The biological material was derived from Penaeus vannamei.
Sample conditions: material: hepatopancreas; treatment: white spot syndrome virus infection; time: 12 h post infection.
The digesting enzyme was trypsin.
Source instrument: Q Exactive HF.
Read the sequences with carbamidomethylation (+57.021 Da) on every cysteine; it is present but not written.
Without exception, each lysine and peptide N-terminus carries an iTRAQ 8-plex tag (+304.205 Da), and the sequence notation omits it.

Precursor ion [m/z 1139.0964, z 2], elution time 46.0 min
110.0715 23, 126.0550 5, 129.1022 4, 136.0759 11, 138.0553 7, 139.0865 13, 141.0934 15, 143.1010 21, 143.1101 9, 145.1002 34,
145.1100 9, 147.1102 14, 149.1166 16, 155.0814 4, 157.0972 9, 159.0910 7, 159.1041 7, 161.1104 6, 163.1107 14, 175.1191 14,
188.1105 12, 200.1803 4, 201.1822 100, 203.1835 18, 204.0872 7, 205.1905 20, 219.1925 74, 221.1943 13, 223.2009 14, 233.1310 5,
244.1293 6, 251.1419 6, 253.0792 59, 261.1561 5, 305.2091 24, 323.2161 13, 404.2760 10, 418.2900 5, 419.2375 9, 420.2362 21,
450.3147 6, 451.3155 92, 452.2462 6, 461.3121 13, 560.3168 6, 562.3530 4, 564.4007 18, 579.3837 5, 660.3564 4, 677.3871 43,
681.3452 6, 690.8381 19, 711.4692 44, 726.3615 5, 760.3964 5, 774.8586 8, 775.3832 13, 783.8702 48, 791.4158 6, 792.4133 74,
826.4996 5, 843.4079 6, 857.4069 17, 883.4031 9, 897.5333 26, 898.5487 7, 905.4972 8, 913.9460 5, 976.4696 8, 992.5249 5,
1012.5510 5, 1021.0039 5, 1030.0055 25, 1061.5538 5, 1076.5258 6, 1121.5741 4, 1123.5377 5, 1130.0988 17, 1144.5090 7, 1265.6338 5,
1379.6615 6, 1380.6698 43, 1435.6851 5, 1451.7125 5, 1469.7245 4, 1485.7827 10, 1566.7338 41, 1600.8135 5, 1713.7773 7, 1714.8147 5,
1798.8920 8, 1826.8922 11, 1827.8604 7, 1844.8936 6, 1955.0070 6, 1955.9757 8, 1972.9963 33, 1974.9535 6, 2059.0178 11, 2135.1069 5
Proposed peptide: RTDDISSWDADFLK (0.99)
Mods: only the fixed ones | Elemental formula: C87[13C]14H157N25[15N]2O32 | Intensity explained: 41% | Source protein: S-phase kinase-associated protein 1 (C7M84_010148, A0A423T4X7) | Order taken from the database: S7-W8
Fragment assignments:
- y1, 451.3155
- y2, 564.4007
- y3, 711.4692
- y4, 826.4996
- y5, 897.5333
- y6, 1012.5510
- y10, 1485.7827
- y11, 1600.8135
- b1, 461.3121
- b2, 562.3530
- b3, 677.3871
- b4, 792.4133
- b5, 905.4972
- b6, 992.5249
- b8, 1265.6338
- b9, 1380.6698
- b9^2, 690.8381
- b10, 1451.7125
- b10^2, 726.3615
- b11, 1566.7338
- b11^2, 783.8702
- b12, 1713.7773
- b12^2, 857.4069
- b13, 1826.8922
- b13^2, 913.9460
- y13-H2O, 1798.8920
- b3-NH3, 660.3564
- b4-NH3, 775.3832
- b7-H2O, 1061.5538
- b11-H2O^2, 774.8586
- prec-H2O^2, 1130.0988
- immonium W, 159.0910